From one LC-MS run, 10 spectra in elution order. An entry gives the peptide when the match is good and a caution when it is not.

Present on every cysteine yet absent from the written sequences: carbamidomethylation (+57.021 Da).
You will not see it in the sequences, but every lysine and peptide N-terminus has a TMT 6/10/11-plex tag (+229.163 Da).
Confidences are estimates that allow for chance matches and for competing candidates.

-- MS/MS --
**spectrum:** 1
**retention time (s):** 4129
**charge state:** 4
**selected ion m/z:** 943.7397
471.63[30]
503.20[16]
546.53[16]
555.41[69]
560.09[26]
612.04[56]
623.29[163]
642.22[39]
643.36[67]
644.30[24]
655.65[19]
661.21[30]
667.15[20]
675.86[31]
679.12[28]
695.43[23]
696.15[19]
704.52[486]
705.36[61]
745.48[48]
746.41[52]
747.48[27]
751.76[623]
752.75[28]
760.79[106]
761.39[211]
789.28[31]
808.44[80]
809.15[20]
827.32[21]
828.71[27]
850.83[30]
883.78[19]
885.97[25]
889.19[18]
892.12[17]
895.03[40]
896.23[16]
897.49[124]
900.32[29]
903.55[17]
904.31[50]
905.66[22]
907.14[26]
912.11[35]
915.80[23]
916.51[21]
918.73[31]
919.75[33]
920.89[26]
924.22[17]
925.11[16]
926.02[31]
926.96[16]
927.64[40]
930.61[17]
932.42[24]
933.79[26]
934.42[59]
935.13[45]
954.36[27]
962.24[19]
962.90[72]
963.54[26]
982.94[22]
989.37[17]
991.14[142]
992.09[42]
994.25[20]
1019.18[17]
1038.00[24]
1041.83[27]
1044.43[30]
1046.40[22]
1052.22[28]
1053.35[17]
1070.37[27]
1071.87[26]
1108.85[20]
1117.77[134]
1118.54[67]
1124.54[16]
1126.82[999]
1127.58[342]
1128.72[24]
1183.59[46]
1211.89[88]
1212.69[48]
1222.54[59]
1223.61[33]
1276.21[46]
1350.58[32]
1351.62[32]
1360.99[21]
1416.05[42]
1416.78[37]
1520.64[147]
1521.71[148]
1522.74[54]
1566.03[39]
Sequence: GDTGPP[+15.9949]GPQGLQGLP[+15.9949]GTGGPP[+15.9949]GENGKP[+15.9949]GEP[+15.9949]GPK
Confidence in the match: 0.55
Other contenders: GDTGPP[+15.9949]GPQGLQGLP[+15.9949]GTGGPP[+15.9949]GENGKP[+15.9949]GEPGP[+15.9949]K, 0.10
Peak annotations (best match): b4 at 560.09; y4 at 643.36; y4 isotope at 644.30; b13++ at 704.52; y19+++ at 751.76; b14++ at 760.79; y21+++ or b15-H2O++ at 808.44; b7 at 827.32; y16++ at 991.14; y19-H2O++ at 1117.77; y19++ at 1126.82; y21++ at 1211.89; b11 at 1222.54; b11 isotope at 1223.61; b12 at 1350.58; b14 at 1520.64; b14 isotope at 1521.71

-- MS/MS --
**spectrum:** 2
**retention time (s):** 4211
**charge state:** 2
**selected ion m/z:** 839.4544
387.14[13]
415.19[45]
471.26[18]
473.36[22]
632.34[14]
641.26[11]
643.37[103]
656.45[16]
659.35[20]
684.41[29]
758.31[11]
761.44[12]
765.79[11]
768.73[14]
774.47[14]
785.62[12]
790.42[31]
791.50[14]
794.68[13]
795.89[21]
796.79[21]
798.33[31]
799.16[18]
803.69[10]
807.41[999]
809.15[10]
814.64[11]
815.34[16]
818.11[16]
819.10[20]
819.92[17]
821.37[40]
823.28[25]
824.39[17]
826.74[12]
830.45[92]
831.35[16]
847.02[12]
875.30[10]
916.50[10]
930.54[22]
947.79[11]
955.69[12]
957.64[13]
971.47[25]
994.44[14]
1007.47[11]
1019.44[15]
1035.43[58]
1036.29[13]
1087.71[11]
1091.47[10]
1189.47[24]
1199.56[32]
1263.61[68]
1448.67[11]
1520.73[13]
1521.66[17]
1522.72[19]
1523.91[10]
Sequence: GQP[+15.9949]GVM[+15.9949]GFP[+15.9949]GPK
Confidence in the match: 0.70
Other contenders: GQP[+15.9949]GVM[+15.9949]GFPGP[+15.9949]K, 0.05
Peak annotations (best match): b2 at 415.19; y2 at 473.36; y4 at 643.37; b5 at 684.41; y5 at 790.42; y5 isotope at 791.50; b8 at 1035.43; b8 isotope at 1036.29; y10 at 1263.61

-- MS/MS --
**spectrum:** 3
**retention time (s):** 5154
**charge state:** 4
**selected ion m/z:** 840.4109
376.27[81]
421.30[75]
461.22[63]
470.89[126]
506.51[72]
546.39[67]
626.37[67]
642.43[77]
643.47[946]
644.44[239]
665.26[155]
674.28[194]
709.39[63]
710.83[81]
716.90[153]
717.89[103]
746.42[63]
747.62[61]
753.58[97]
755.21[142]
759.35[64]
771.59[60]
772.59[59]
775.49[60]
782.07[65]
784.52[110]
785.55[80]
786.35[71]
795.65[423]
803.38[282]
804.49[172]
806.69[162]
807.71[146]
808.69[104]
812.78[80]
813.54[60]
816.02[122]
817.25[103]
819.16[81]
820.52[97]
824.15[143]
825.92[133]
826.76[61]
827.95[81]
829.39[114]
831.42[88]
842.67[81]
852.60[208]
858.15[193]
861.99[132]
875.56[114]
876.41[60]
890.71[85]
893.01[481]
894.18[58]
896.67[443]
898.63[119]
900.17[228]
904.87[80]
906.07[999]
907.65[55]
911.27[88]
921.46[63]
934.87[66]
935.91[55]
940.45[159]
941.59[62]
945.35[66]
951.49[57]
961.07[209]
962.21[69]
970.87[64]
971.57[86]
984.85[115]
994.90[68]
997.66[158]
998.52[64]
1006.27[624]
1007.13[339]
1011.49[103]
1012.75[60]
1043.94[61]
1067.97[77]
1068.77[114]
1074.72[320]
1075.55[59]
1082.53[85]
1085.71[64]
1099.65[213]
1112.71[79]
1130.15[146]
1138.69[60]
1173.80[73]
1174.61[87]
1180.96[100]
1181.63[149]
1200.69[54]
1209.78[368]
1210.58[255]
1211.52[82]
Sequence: GPNGASAGVAAQHSQ[+0.9840]CFAAWYGHCPGLK
Confidence in the match: 0.50
Other contenders: GPNGASAGVAAQHSQCFAAWYGHCPGLK as its M+1 isotope, 0.15; GPNGASAGVAAQ[+0.9840]HSQCFAAWYGHCPGLK, 0.10; GPN[+0.9840]GASAGVAAQHSQCFAAWYGHCPGLK, 0.10
Source protein: Pyruvate dehydrogenase E1 component subunit beta, mitochondrial (PDHB, P11177); Species: Homo sapiens
Peak annotations (best match): y1 at 376.27; y6++ or b9++ at 470.89; y3 at 546.39; y4 at 643.47; y4 isotope at 644.44; b13++ or y9++ at 674.28; y5 at 803.38; y5 isotope at 804.49; y13++ at 898.63; b24+++ at 906.07; y6 or b9 at 940.45; b18++ at 971.57; y15++ at 1006.27; b10 at 1011.49; y16++ at 1074.72; b11 at 1082.53; y18++ at 1174.61; b21++ at 1181.63; y19++ or b22++ at 1209.78

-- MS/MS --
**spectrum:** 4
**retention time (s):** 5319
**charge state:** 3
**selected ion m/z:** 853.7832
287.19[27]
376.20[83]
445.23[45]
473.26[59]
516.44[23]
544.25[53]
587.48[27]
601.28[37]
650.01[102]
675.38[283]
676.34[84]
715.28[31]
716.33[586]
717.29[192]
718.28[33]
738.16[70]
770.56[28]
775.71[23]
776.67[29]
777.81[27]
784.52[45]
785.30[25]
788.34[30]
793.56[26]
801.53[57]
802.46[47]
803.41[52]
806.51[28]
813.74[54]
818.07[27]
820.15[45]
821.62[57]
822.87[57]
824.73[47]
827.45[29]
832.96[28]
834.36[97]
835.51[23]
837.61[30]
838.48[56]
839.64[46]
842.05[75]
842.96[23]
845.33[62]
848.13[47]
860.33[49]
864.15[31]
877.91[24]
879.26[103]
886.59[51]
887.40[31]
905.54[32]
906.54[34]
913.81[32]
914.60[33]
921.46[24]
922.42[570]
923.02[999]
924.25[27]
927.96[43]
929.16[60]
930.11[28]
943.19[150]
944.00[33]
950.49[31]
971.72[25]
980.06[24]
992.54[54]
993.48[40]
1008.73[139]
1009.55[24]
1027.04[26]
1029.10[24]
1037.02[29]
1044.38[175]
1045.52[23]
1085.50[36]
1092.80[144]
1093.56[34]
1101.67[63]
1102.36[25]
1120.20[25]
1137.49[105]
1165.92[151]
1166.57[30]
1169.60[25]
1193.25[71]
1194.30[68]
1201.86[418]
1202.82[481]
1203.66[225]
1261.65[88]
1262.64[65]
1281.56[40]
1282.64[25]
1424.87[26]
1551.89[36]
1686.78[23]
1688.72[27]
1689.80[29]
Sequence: GWAGDSGPQGRP[+15.9949]GVFGLP[+15.9949]GEK
Confidence in the match: 0.70
Other contenders: n/a
Peak annotations: b1 at 287.19; y1 at 376.20; a2 at 445.23; b2 at 473.26; b4 at 601.28; b11++ at 650.01; y4 at 675.38; y4 isotope at 676.34; b5 at 716.33; b5 isotope at 717.29; b14++ at 784.52; y5 at 788.34; b6 at 803.41; y6-H2O at 827.45; y6 at 845.33; b7 at 860.33; y15++ at 879.26; b16++ at 886.59; y16++ at 922.42; b17++ at 943.19; y17++ at 980.06; y7 at 992.54; y7 isotope at 993.48; y18++ at 1008.73; y19++ at 1044.38; b9 at 1085.50; b20++ at 1092.80; y20++ at 1137.49; y10 at 1261.65; y10 isotope at 1262.64

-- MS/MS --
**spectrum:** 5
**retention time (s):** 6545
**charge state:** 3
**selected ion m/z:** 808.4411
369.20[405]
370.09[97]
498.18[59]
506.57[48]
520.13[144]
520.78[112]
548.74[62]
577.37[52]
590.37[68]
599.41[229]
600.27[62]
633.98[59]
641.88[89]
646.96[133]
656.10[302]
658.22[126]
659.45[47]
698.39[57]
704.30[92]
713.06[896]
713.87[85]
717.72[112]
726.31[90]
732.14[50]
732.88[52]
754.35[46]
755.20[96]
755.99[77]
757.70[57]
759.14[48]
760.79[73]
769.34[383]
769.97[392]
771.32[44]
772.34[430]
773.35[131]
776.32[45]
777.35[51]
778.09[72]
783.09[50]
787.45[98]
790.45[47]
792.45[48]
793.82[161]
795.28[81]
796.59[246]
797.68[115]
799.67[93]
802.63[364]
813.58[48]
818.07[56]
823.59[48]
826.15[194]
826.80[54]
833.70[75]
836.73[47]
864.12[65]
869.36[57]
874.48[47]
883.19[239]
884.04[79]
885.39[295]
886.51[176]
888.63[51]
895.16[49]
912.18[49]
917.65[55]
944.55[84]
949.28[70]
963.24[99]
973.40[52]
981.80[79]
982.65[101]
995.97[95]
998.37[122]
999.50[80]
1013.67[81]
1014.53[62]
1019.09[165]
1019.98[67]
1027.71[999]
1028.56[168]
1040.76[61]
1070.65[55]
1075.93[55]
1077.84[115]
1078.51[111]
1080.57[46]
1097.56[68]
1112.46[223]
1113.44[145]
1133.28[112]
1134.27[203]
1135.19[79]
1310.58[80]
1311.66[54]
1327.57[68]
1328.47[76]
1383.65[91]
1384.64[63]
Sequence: IRPLNSEGTLNLLNCEPPR as its M+1 isotope
Confidence in the match: 0.90
Other contenders: n/a
Share of listed intensity explained: 50%; Source protein: Serine/threonine-protein kinase MRCK beta (CDC42BPB, Q9Y5S2); Species: Homo sapiens; Order taken from the database: I1-N5, S6-E7, G8-T9, P17-R19
Peak annotations: y3 at 369.20; y3 isotope at 370.09; y4 at 498.18; b7++ at 520.78; b9++ at 599.41; b10-H2O++ at 646.96; b10++ at 656.10; y5 at 658.22; b11++ at 713.06; y6-H2O at 754.35; b12++ at 769.34; y6 at 772.34; y6 isotope at 773.35; b5 at 823.59; b13++ at 826.15; b14++ at 883.19; y7 at 885.39; y7 isotope at 886.51; b15++ at 963.24; y8 at 998.37; y8 isotope at 999.50; b16++ at 1027.71; b8-H2O at 1078.51; y9 at 1112.46; y9 isotope at 1113.44; y12 at 1383.65; y12 isotope at 1384.64

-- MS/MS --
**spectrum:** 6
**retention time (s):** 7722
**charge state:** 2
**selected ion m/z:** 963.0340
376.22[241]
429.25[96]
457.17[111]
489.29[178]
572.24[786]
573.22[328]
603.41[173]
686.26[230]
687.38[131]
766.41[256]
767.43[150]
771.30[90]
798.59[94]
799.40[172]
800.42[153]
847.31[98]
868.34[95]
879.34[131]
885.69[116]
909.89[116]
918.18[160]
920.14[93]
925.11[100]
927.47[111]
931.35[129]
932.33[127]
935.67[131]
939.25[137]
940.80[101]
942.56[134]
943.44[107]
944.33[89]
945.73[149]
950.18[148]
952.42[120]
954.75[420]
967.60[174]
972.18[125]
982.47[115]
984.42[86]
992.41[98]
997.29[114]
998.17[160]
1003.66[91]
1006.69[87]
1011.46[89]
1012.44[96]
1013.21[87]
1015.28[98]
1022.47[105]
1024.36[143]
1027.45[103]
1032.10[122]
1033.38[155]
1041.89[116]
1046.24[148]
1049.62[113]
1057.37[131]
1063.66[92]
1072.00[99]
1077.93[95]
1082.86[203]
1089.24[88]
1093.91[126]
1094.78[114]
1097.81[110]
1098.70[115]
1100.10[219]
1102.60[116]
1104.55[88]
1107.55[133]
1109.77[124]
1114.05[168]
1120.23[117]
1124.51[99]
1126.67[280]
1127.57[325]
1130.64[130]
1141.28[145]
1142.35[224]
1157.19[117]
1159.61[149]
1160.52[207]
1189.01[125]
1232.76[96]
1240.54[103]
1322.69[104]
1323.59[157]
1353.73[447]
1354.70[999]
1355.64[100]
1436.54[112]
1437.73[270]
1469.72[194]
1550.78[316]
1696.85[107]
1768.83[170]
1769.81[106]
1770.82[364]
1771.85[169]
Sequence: GGLDNICSIYNLK
Confidence in the match: 0.99
Other contenders: n/a
Share of listed intensity explained: 24%; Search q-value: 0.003; Peptide ends: one end was not made by the enzyme; Order taken from the database: G1-L3, C7-I9
Peak annotations: y1 at 376.22; a3 at 429.25; b3 at 457.17; y2 at 489.29; b4 at 572.24; b4 isotope at 573.22; y3 at 603.41; b5 at 686.26; b5 isotope at 687.38; y4 at 766.41; y4 isotope at 767.43; b6 at 799.40; y7 at 1126.67; b9 at 1159.61; b10 at 1322.69; y9 at 1353.73

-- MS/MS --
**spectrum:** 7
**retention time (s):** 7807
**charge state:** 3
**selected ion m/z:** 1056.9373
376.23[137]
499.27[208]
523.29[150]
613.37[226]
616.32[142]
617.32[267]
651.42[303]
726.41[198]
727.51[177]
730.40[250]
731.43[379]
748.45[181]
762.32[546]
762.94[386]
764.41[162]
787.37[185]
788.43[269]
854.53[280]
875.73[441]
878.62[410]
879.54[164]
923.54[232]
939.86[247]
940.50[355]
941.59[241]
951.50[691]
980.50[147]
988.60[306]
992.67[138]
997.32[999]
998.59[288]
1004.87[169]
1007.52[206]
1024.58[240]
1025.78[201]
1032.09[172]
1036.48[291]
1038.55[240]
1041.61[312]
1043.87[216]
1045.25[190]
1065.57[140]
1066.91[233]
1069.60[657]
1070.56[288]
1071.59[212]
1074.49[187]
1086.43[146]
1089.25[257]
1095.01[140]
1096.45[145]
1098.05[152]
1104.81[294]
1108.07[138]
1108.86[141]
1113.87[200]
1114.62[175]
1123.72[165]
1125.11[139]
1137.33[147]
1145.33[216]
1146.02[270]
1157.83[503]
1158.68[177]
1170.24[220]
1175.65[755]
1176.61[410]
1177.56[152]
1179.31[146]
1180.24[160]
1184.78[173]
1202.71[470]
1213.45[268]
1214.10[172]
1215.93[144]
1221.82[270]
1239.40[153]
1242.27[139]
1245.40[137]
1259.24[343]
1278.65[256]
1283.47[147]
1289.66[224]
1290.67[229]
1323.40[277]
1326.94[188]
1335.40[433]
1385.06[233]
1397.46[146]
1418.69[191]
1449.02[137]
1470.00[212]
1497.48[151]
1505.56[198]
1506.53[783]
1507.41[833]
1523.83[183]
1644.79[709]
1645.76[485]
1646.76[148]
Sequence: GLVNLQSGAPKPEENPSLNIQFK as its M+1 isotope
Confidence in the match: 0.70
Other contenders: GLVNLQSGAPKPEENPSLN[+0.9840]IQFK, 0.10
Peak annotations (best match): y1 at 376.23; b3 at 499.27; y2 at 523.29; b4 at 613.37; y3 at 651.42; b5 at 726.41; b11++ at 762.32; y4 at 764.41; b6 at 854.53; b13++ at 875.73; y5 at 878.62; y5 isotope at 879.54; b7-H2O or y21+++ at 923.54; b14++ at 940.50; b15++ at 997.32; b8 at 998.59; b9 at 1069.60; b9 isotope at 1070.56; b17++ at 1089.25; y17++ at 1157.83; y8 at 1175.65; y8 isotope at 1176.61; b19++ at 1202.71; y18++ at 1221.82; b20++ at 1259.24; y9 at 1289.66; b21++ at 1323.40; y20++ at 1335.40; y21++ at 1385.06; y10 at 1418.69; b11 at 1523.83; y12 at 1644.79; y12 isotope at 1645.76

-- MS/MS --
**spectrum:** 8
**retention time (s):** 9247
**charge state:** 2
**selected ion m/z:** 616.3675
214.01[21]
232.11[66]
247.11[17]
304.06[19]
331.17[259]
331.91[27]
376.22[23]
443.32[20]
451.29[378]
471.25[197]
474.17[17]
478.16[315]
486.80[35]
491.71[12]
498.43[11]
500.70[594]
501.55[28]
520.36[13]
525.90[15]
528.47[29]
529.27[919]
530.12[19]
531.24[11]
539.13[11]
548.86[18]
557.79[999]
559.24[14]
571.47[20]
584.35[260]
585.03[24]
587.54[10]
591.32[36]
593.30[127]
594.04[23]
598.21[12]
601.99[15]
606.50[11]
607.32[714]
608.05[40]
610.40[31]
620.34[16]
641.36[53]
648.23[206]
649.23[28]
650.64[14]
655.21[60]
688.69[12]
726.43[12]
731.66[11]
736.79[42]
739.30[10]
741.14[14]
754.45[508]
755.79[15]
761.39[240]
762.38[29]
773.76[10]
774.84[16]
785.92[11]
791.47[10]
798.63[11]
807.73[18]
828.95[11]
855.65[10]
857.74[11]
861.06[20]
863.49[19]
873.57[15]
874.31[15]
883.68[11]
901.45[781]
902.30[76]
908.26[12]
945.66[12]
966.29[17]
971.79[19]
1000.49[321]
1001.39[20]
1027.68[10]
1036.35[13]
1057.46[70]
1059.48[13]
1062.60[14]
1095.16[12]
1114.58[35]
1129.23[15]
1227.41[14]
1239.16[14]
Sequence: GAIIGLM[+15.9949]VGGV
Confidence in the match: 0.99
Other contenders: n/a
Share of listed intensity explained: 51%; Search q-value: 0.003; Source protein: Amyloid-beta precursor protein (APP, P05067); Species: Homo sapiens; Peptide ends: one end was not made by the enzyme; Order taken from the database: G1-I3
Peak annotations: y3-H2O at 214.01; y3 at 232.11; y4 at 331.17; a3 at 443.32; b3 at 471.25; y5 at 478.16; b4 at 584.35; y6 at 591.32; precursor-H2O++ at 607.32; b5 at 641.36; y7 at 648.23; y7 isotope at 649.23; b6 at 754.45; y8 at 761.39; y8 isotope at 762.38; b7 at 901.45; b7 isotope at 902.30; b8 at 1000.49; b8 isotope at 1001.39; b9 at 1057.46; b10 at 1114.58

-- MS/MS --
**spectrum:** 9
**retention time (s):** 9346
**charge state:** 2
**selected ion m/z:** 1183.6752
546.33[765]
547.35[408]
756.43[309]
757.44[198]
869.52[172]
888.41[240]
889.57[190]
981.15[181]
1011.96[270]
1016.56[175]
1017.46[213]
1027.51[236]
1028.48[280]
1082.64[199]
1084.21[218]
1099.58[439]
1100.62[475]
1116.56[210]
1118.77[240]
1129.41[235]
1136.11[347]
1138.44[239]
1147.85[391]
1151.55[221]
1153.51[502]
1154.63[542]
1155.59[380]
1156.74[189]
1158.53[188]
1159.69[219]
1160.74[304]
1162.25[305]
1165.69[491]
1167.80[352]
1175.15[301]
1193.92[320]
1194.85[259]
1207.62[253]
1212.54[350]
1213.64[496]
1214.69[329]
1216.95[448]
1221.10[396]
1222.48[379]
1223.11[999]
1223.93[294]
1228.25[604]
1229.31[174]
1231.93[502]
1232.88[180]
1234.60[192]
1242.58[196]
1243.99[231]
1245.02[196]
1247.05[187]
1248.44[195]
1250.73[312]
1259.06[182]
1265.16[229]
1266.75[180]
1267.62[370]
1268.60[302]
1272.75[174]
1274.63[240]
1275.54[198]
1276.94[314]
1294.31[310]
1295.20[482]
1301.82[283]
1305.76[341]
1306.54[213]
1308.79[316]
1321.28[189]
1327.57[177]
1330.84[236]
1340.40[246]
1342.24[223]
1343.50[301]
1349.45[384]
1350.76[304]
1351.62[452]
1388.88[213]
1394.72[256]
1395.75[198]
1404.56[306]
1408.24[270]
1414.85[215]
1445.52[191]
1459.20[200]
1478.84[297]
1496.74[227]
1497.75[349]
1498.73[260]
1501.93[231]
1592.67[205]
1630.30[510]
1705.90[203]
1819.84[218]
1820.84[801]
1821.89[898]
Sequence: DVLAQITELHQNLDGLK as its M+1 isotope
Confidence in the match: 0.40
Other contenders: DVLAQITELHQ[+0.9840]NLDGLK, 0.15; DVLAQ[+0.9840]ITELHQNLDGLK, 0.15
Peak annotations (best match): y3 at 546.33; b5 at 756.43; b6 or y13++ at 869.52; y6 at 888.41; y7 at 1016.56; b8 at 1099.58; y8 at 1153.51; b9 at 1212.54; y9 at 1266.75; b10 at 1349.45; y11 at 1496.74; y12-NH3 at 1592.67; b14 at 1819.84

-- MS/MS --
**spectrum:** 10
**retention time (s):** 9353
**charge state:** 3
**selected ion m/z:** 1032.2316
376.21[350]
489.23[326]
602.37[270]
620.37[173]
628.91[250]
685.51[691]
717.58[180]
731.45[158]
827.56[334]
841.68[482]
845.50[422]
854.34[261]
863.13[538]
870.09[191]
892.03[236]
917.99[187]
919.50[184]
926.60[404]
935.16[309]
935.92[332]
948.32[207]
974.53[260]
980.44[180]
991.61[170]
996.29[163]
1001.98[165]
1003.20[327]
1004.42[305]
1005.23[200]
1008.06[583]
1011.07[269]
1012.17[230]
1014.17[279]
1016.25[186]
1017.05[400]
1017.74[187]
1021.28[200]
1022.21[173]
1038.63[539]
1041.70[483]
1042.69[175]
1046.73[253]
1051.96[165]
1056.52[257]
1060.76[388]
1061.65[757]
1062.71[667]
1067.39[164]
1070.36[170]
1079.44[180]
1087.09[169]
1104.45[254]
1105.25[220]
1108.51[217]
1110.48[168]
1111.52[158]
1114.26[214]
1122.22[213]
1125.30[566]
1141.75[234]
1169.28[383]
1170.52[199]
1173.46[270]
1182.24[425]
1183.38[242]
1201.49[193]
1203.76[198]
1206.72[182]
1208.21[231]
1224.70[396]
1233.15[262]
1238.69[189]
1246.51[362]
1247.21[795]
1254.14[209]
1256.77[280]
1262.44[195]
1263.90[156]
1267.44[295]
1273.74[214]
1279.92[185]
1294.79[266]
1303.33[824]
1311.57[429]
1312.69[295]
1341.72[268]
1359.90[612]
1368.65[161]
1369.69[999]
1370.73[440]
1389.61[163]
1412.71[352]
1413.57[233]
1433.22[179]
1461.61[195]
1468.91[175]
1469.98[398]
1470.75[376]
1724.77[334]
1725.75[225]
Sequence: SMLRPLELSLPSQTSYSENEILK as its M+1 isotope
Confidence in the match: 0.90
Other contenders: n/a
Share of listed intensity explained: 48%; Source protein: Uveal autoantigen with coiled-coil domains and ankyrin repeats (UACA, Q9BZF9); Species: Homo sapiens; Order taken from the database: M2-L3, R4-E7, L8-S9, P11-Q13
Peak annotations: y1 at 376.21; y2 at 489.23; y3 at 602.37; b9++ at 628.91; b10++ at 685.51; y4 at 731.45; b13++ at 841.68; y5 at 845.50; y13++ at 863.13; b14++ at 892.03; y14++ at 919.50; y22+++ or b15-H2O++ at 926.60; b15++ at 935.92; y6 at 974.53; b16++ at 1017.05; b7 at 1056.52; b17++ at 1060.76; y7 at 1061.65; b18++ at 1125.30; b19++ at 1182.24; y8 at 1224.70; b9-H2O at 1238.69; b20++ at 1246.51; b9 at 1256.77; y20++ at 1267.44; b21++ at 1303.33; y9 at 1311.57; y9 isotope at 1312.69; a10 at 1341.72; b22++ at 1359.90; b10 at 1369.69; b10 isotope at 1370.73; y22++ at 1389.61; y10 at 1412.71; y10 isotope at 1413.57; y13 at 1724.77; y13 isotope at 1725.75

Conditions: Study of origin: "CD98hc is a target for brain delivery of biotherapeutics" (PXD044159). Taxon: Homo sapiens. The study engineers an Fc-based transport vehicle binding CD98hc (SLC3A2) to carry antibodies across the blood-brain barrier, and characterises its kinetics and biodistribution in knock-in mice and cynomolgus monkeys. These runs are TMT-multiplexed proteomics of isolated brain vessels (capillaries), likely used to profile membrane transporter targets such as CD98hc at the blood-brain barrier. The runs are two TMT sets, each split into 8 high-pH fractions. Protein cleavage by trypsin. The mass spectrometer used was Orbitrap Fusion, with CID as the fragmentation method. Fragment masses are of low resolution, good to about 0.5 m/z.